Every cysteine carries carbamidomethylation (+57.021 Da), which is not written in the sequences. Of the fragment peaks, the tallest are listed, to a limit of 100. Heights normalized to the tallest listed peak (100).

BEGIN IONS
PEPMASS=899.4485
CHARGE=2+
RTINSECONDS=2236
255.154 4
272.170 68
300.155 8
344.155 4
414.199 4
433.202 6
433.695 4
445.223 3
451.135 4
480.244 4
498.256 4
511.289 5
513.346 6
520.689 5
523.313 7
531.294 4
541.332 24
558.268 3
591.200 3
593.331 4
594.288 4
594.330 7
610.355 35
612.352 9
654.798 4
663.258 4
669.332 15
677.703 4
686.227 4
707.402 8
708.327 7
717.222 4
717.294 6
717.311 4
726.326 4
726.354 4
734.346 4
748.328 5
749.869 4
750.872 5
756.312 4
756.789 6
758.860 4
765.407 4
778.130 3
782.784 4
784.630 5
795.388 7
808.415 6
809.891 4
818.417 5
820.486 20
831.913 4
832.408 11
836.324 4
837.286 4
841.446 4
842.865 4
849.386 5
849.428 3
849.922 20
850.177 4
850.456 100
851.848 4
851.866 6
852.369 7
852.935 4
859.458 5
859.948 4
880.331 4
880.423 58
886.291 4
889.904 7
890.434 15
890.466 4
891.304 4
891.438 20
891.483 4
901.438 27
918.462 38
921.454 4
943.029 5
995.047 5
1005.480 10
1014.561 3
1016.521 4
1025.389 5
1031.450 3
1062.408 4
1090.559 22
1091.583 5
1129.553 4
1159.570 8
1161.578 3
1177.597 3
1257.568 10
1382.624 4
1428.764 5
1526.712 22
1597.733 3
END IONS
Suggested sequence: LGEKLS(+79.97)PLPGGPGAGDPR - high
Mods: phosphorylation on S6
Precursor mass error: +0.1 ppm
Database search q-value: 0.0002
Protein match: NGFI-A-binding protein 2 (NAB2, Q15742)
Position in protein: 166-183
Organism: Homo sapiens
Annotation:
  272.170 y2
  669.332 y7
  726.354 y8
  880.423 y10
  1090.559 y12
  1257.568 y13
  749.869 y15 2+
  300.155 b3
  541.332 b5
  708.327 b6
  918.462 b8
  1129.553 b11
  1526.712 b16
  1159.570 y13-H3PO4
  765.407 y16-H3PO4 2+
  523.313 b5-H2O
  610.355 b6-H3PO4
  707.402 b7-H3PO4
  820.486 b8-H3PO4
  901.438 b8-NH3
  593.331 b13-H3PO4 2+
  1428.764 b16-H3PO4
  890.466 a8
  850.456 prec-H3PO4 2+
  890.434 prec-H2O 2+

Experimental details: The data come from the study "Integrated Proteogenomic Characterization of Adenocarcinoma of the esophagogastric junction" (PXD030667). This sample is of Homo sapiens origin. Tissue ground in liquid nitrogen, Triton X-100 lysis, TCA precipitation, trypsin digestion; IMAC phosphopeptide enrichment for phosphoproteome; nanoElute nanoLC on 25 cm C18 column, timsTOF Pro in PASEF mode. The sample was digested using trypsin.